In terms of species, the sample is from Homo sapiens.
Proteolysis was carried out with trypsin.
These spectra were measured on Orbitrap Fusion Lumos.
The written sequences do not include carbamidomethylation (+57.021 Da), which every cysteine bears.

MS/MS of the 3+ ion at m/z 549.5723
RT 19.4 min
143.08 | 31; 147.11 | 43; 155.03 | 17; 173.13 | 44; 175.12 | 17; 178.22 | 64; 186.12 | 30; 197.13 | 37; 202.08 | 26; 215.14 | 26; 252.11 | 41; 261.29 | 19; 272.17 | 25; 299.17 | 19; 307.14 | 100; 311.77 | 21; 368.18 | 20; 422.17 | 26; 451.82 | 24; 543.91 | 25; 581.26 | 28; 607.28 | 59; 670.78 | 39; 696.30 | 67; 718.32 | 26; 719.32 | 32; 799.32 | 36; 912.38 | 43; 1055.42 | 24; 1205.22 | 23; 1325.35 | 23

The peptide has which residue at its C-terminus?
Lysine, K.

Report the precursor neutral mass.
In daltons, 1645.695, from (m/z − 1.00728) × 3.

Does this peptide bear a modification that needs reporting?
Yes, the peptide has deamidation on N12.

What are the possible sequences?
HNSLEDTDQGKN[Deamidated]CK (99%)

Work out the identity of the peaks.
y1 147.11
y2 307.14
y3 422.17
y5 607.28
y6²⁺ 368.18
b2 252.11
b5 581.26
b6 696.30
b8 912.38
b12²⁺ 670.78
y6-NH3 718.32
p-NH3³⁺ 543.91
int. GK 186.12
int. NS 202.08

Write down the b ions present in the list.
b2, b5, b6, b8 and b12.